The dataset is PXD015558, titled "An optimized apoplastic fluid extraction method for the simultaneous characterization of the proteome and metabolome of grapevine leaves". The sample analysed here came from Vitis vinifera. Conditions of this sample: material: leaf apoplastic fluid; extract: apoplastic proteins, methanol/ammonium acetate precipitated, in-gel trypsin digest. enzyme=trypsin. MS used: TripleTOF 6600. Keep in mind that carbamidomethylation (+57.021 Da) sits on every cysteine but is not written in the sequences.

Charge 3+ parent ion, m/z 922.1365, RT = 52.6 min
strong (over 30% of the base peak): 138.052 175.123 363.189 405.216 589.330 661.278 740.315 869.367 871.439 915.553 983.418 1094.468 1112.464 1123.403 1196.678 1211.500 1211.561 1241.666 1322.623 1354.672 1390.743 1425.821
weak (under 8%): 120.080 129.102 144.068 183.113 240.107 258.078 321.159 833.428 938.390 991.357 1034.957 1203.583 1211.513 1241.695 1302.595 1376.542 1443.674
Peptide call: EKLFASQGGPIILAQVENEYGDTER (fairly high)
Mods: none; Chemical formula: C121H190N32O42; Error: +5.8 ppm; Share of listed intensity explained: 45%; Bonds covered: 10 of 24; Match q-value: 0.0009; Protein: Beta-galactosidase (VIT_07s0031g02480, D7SWF1); Location: 161-185; Residues the ladder does not order: E1-A5, S6-I12, L13-A14, Y20-D22, T23-E24
Peak assignments: F immonium (120.080) | y2-17^2+ (144.068) | y1 (175.123) | y3 (405.216) | b5 (589.330) | y11-18^2+ (661.278) | y6 (740.315) | y7 (869.367) | y8 (983.418) | y9-18 (1094.468) | y9 (1112.464) | y10 (1211.513) | b12 (1241.695) | b14 (1425.821)